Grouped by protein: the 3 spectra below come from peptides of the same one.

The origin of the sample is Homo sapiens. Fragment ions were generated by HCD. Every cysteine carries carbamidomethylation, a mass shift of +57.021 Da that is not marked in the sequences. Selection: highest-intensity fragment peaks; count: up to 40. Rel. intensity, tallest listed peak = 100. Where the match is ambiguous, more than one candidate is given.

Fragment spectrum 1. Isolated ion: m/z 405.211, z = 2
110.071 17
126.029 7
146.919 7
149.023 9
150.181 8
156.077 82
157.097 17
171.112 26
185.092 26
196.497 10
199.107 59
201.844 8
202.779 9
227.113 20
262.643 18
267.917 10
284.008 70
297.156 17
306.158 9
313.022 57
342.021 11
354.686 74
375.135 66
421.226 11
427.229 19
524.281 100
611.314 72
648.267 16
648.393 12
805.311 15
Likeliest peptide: TPSPTVAH
Posterior probability: 0.99
Not ruled out: none
Labelled peaks: 524.281 y5+; 156.077 y1+; 354.686 y7++; 611.314 y6+; 199.107 b2+; 185.092 int PS; 171.112 a2+; 227.113 y2+; 427.229 y4+; 262.643 y5++; 157.097 int PS-CO; 110.071 imm H; 297.156 y6-H2O++; 306.158 y6++

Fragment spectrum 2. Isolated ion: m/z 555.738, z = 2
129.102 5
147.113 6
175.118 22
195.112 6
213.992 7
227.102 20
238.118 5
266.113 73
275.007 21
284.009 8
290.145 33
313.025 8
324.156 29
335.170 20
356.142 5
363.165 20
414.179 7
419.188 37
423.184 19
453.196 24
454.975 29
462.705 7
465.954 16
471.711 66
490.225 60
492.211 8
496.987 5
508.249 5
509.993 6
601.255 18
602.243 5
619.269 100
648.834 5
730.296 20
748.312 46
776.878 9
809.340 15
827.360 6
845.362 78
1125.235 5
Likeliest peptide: [Gln->pyro-Glu]-QGPPEEAEDR
Posterior probability: 0.99
Not ruled out: none
Labelled peaks: 619.269 y5+; 845.362 y7+; 266.113 b3+; 471.711 y8++; 490.225 y4+; 748.312 y6+; 419.188 y3+; 290.145 y2+; 324.156 int PPE; 453.196 int PPEE; 175.118 y1+; 363.165 b4+; 730.296 y6-H2O+; 227.102 int PE; 335.170 a4+; 423.184 y7++; 601.255 y5-H2O+; 492.211 b5+; 462.705 y8-H2O++; 414.179 y7-H2O++; 827.360 y7-H2O+; 195.112 int PP; 356.142 int PEE; 602.243 y5-NH3+; 238.118 a3+

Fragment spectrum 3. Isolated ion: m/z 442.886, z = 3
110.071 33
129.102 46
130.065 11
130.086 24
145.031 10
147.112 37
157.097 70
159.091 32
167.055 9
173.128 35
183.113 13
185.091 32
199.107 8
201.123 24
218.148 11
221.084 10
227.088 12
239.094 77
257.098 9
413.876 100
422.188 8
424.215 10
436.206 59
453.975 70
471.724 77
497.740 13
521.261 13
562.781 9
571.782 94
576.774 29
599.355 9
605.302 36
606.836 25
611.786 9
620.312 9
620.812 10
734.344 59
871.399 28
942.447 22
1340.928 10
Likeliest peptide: SPTVAHESNWAK
Posterior probability: 0.99
Not ruled out: none
Labelled peaks: 413.876 y11+++; 571.782 y10++; 471.724 y8++; 157.097 a2+; 734.344 y6+; 436.206 y7++; 129.102 y1-H2O+; 147.112 y1+; 605.302 y5+; 110.071 imm H; 185.091 b2+; 159.091 imm W; 871.399 y7+; 130.086 y1-NH3+; 201.123 y2-NH3+; 942.447 y8+; 521.261 y9++; 218.148 y2+; 620.812 y11++ M+1; 620.312 y11++; 562.781 y10-H2O++; 199.107 int PT

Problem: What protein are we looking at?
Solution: Podocalyxin (PODXL, O00592).

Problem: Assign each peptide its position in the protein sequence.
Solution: TPSPTVAH (330-337), SPTVAHESNWAK (332-343), QGPPEEAEDR (448-457).

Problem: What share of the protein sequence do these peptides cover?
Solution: In residues: 24 of 558, or 4%.